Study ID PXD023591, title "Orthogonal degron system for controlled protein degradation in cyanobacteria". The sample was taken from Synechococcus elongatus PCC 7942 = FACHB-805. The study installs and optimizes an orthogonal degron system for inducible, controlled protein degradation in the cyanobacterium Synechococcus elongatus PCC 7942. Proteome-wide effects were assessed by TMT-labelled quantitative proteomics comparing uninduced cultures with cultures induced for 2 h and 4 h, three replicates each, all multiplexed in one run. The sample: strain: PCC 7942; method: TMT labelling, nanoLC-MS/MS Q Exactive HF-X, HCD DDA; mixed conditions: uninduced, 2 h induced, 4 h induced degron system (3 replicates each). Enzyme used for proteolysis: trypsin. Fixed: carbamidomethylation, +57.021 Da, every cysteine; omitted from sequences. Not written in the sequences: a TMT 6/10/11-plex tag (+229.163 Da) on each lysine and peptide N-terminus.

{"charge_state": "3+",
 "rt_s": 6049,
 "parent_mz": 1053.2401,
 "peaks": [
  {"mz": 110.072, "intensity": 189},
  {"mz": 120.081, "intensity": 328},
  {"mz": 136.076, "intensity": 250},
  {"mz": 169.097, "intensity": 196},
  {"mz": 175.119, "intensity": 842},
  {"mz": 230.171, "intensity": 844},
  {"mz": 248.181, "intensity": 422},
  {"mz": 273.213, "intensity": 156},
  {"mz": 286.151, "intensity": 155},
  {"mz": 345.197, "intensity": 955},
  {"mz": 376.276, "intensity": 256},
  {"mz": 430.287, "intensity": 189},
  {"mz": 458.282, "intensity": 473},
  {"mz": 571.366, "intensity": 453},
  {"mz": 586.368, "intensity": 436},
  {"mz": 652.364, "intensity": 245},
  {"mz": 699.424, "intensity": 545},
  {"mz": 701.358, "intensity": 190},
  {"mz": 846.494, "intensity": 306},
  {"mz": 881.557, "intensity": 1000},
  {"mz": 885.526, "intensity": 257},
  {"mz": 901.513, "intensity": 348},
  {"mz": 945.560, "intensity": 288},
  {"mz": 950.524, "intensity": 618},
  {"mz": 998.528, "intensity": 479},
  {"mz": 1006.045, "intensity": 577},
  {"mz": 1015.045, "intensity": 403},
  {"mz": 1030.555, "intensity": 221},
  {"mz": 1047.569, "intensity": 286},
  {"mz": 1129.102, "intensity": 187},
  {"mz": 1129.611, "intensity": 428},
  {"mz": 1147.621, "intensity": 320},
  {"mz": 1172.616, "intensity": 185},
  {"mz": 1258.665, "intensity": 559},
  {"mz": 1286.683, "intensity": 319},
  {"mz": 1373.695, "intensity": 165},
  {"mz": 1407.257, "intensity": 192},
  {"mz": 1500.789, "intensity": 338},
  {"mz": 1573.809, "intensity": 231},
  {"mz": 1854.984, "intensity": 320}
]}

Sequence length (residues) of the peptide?
Its length is 26 residues.

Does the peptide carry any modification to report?
No.

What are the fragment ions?
120.081 imm(F), 169.097 internal PA, 175.119 y1, 230.171 tag ion, 286.151 y2-NH3, 345.197 b1, 430.287 a2, 458.282 b2, 571.366 b3, 586.368 y5, 652.364 b9(2+), 699.424 b4, 846.494 b5, 901.513 y8, 945.560 b6, 950.524 b15(2+), 1006.045 y18(2+), 1015.045 b16(2+), 1030.555 y9, 1047.569 prec-NH3(3+), 1129.102 b18(2+), 1129.611 b18(2+)+i, 1147.621 b8, 1172.616 b19(2+), 1258.665 y11, 1286.683 b21(2+), 1373.695 y12, 1407.257 y25(2+), 1573.809 y14, 1854.984 y17

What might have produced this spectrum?
DLLQFVSDRPAISLDEVESVEAIVQR (0.99)

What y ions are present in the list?
y1, y5, y8, y9, y11, y12, y14, y17, y18 and y25.

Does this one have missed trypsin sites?
No site was missed.